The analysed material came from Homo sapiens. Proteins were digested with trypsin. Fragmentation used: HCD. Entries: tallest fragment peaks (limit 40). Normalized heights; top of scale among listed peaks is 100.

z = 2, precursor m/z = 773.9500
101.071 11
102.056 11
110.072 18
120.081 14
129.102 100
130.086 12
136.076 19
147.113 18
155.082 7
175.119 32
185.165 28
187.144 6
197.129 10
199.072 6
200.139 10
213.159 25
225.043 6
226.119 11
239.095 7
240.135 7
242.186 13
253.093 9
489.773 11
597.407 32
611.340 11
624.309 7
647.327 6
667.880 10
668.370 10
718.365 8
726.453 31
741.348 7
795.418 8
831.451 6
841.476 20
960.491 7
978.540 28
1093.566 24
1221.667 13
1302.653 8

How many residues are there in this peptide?
It has 13 residues.

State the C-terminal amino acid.
R, that is, arginine.

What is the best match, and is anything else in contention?
LVIKDHDEPIVLR
Confidence: 99%
Could also be: nothing close

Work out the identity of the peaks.
175.119: y1, 597.407: y5, 726.453: y6, 841.476: y7, 978.540: y8, 489.773: y8^2, 1093.566: y9, 1221.667: y10, 611.340: y10^2, 667.880: y11^2, 213.159: b2, 185.165: a2, 242.186: IK internal, 253.093: DH internal, 102.056: imm. E, 110.072: imm. H

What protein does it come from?
Cell migration-inducing and hyaluronan-binding protein (CEMIP, Q8WUJ3), residues 83 to 95.

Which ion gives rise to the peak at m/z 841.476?
Peak m/z 841.476 -> y7: the last 7 residues (DEPIVLR), charge 1+.

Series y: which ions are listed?
y1, y5, y6, y7, y8, y9, y10 and y11.

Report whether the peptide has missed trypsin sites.
The enzyme failed to cut after K4, giving a count of 1.